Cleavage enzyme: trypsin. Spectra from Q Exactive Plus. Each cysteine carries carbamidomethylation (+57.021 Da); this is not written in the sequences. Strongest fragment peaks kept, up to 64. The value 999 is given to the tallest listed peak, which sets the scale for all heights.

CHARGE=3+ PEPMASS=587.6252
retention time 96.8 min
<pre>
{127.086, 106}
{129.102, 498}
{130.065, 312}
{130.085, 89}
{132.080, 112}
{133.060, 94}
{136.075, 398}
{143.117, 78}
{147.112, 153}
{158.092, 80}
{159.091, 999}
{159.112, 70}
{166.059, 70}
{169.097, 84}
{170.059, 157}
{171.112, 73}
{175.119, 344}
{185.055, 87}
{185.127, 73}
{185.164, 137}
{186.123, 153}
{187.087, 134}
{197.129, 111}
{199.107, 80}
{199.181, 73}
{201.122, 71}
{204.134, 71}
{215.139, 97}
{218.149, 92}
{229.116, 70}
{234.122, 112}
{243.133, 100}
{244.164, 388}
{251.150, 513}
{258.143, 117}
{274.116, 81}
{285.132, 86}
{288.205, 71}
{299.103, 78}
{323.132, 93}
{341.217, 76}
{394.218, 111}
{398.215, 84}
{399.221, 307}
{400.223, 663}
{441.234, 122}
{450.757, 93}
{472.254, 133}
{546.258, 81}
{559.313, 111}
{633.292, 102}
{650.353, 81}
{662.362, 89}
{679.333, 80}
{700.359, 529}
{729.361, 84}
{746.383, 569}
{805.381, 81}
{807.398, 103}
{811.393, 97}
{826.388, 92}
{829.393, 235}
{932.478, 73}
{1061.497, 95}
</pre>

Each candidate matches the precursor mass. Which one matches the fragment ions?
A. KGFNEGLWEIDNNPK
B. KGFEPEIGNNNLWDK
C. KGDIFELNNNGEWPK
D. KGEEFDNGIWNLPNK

A, sequence KGFNEGLWEIDNNPK. Match counts for b and y ions: 9 for A, 2 for B, 3 for C and 2 for D.

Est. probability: 0.99
Annotation: 147.112 y1, 244.164 y2, 472.254 y4, 700.359 y6, 829.393 y7, 186.123 b2, 633.292 b6, 746.383 b7, 1061.497 b9, 129.102 y1-H2O, 130.085 y1-NH3, 285.132 y5-H2O++, 811.393 y7-H2O, 169.097 b2-NH3, 158.092 b3-H2O++, 729.361 b7-NH3, 159.091 Imm-W